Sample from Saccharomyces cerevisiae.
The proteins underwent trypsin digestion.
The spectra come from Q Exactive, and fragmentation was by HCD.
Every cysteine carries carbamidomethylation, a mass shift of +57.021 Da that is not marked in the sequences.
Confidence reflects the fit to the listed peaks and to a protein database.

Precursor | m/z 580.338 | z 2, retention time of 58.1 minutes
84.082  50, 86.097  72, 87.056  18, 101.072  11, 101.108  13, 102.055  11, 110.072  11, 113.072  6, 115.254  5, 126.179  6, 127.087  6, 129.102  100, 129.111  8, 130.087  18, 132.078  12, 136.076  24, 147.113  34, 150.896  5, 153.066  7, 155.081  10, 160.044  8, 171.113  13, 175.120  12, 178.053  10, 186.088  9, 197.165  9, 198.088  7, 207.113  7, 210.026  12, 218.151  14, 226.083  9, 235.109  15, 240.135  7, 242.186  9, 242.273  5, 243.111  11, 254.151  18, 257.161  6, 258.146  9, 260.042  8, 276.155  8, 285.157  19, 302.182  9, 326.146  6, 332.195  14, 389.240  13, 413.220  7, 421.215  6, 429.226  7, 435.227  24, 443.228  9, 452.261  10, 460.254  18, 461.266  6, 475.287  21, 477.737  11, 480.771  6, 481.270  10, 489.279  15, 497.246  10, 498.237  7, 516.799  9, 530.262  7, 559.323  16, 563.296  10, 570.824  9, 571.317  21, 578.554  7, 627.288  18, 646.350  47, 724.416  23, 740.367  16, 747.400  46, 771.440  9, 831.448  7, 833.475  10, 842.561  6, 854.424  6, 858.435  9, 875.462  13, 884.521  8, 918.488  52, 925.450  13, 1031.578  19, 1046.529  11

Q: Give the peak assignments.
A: 84.082 [imm(K-NH3)], 86.097 [imm(L/I)], 87.056 [imm(N)], 101.108 [a(1)], 102.055 [imm(E)], 129.102 [y(1)-H2O], 130.087 [y(1)-NH3], 147.113 [y(1)], 242.186 [b(2)], 258.146 [y(2)-H2O], 276.155 [y(2)], 285.157 [internal NAV], 389.240 [y(3)], 771.440 [b(8)], 884.521 [b(9)], 918.488 [y(9)], 1031.578 [y(10)]

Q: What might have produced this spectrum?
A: KLSGTNAVLEK
Assignment confidence: confident

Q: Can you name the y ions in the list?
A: y1, y2, y3, y9 and y10.

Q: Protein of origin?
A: RNA polymerase-associated protein RTF1 (RTF1, P53064), residues 391 to 401.